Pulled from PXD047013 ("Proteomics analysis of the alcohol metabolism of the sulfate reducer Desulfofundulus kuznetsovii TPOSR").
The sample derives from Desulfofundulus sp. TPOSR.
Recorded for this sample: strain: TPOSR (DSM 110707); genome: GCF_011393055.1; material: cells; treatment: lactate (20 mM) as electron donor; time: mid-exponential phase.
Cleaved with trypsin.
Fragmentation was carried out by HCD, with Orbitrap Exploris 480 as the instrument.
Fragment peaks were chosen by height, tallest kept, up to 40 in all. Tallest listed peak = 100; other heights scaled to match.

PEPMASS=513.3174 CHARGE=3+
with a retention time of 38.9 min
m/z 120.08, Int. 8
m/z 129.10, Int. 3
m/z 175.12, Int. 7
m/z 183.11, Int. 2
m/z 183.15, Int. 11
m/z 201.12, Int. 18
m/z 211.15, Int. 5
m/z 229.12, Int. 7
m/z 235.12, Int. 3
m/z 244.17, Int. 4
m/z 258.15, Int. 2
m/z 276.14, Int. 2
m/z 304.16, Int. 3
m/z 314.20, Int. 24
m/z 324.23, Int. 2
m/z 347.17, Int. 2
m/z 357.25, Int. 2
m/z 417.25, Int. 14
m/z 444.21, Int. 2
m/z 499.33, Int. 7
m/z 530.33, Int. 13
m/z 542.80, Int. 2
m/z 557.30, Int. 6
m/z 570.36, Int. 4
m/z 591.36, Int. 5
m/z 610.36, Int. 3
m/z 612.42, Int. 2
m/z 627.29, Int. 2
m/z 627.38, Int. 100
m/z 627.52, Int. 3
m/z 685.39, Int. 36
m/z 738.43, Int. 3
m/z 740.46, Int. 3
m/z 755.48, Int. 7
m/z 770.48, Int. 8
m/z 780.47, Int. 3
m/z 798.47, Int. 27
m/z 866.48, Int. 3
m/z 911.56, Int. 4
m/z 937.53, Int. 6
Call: KISAVADLLPILER (99%)
PTMs: none
Chemical formula: C70H124N18O20
Calculated mass: 1536.9239 Da
Precursor mass error: +4.2 ppm
Intensity explained: 82%
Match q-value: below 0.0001
Protein: Chaperonin GroEL (groEL, A0A1M6E6S5)
Protein positions: 225-238
Measured neutral mass: 1536.930 Da
Order not shown by the fragments: K1-V5
Interpreted peaks: y1 (175.12) | y2 (304.16) | y3 (417.25) | y4 (530.33) | y5 (627.38) | y5++ (314.20) | y6 (740.46) | b5 (499.33) | b6 (570.36) | b7 (685.39) | b8 (798.47) | b9 (911.56) | y5-NH3 (610.36) | b8-H2O (780.47) | a8 (770.48) | internal IS-H2O (183.11) | internal LP-CO (183.15) | internal IS (201.12) | internal LP (211.15) | internal DL (229.12) | internal SAV (258.15) | internal LLP (324.23)